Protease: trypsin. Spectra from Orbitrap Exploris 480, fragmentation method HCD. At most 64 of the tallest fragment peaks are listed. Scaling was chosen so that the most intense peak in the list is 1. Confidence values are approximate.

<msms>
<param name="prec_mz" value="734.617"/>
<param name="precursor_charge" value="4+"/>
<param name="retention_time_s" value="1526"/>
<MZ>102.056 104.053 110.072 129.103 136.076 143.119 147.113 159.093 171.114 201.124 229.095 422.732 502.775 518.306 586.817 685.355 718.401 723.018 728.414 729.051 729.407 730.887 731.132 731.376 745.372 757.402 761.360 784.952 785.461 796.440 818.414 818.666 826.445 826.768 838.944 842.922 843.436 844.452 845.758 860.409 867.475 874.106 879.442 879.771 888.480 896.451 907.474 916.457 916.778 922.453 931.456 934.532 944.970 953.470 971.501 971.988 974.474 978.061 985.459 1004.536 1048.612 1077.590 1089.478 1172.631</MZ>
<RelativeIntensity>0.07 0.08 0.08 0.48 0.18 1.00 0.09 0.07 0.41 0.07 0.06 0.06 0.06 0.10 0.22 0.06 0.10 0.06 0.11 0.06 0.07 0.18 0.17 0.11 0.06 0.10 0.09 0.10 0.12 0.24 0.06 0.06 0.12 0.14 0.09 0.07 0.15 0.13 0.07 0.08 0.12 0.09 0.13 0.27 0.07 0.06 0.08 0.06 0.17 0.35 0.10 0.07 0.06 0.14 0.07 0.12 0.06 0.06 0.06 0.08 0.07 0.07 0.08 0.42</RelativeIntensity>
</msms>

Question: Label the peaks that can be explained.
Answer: 147.113: y1+ | 796.440: y7+ | 867.475: y8+ | 1004.536: y9+ | 502.775: y9++ | 1172.631: y11+ | 586.817: y11++ | 757.402: y14++ | 838.944: y15++ | 896.451: y16++ | 953.470: y17++ | 845.758: y22+++ | 879.442: y23+++ | 922.453: y24+++ | 171.114: b2+ | 745.372: b7+ | 931.456: b8+ | 129.103: y1-H2O+ | 944.970: y17-NH3++ | 143.119: a2+ | 229.095: internal NN | 102.056: E immonium | 104.053: M immonium | 110.072: H immonium | 136.076: Y immonium | 159.093: W immonium | 879.771: y23+++ iso1

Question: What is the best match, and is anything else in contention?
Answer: AVETGRMWVNDYNNLPAHAPFGGYKK
Est. probability: 99%

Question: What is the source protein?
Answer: Aldehyde dehydrogenase B (DEACI_0771, A0A8S0WW96), residues 433 to 458.

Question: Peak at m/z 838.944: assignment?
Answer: m/z: 838.944 | Ion: y15++ | Description: the last 15 residues (YNNLPAHAPFGGYKK), charge 2+

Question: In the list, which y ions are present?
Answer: y1, y7, y8, y9, y11, y14, y15, y16, y17, y22, y23 and y24.

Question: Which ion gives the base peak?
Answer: Assignment for m/z 143.119: a2+, i.e. the first 2 residues (AV), charge 1+, minus CO.